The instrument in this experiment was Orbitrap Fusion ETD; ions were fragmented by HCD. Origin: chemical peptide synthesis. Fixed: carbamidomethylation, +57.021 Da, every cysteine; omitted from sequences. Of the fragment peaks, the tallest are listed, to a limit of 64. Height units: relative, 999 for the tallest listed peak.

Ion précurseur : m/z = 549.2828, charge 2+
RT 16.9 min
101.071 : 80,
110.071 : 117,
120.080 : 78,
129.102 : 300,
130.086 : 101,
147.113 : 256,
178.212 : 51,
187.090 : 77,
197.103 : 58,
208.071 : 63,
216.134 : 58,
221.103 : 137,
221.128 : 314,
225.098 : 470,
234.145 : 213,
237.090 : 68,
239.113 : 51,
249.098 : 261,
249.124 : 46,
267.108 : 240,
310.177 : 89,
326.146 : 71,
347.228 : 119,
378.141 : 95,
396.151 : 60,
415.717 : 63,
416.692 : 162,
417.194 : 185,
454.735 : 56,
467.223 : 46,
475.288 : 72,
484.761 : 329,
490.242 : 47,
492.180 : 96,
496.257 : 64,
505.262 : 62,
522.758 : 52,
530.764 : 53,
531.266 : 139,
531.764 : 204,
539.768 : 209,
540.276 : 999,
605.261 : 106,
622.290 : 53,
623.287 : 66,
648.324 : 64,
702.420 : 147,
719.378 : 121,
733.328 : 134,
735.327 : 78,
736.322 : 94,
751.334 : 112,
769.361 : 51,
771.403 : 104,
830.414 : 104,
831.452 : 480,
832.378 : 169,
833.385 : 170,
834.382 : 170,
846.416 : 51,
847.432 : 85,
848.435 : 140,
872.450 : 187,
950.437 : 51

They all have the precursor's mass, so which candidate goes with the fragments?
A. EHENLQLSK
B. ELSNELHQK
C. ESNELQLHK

Best fit: A

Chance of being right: 0.99
Peak annotations: 101.071: immonium Q, 110.071: immonium H, 129.102: y1-H2O, 130.086: y1-NH3, 147.113: y1, 216.134: y2-H2O, 234.145: y2, 239.113: a2, 249.098: b2-H2O, 267.108: b2, 347.228: y3, 378.141: b3-H2O, 396.151: b3, 467.223: b8-H2O^2, 475.288: y4, 484.761: y8^2, 492.180: b4-H2O, 540.276: p-H2O^2, 605.261: b5-H2O, 702.420: y6, 733.328: b6-H2O, 751.334: b6, 831.452: y7, 846.416: b7-H2O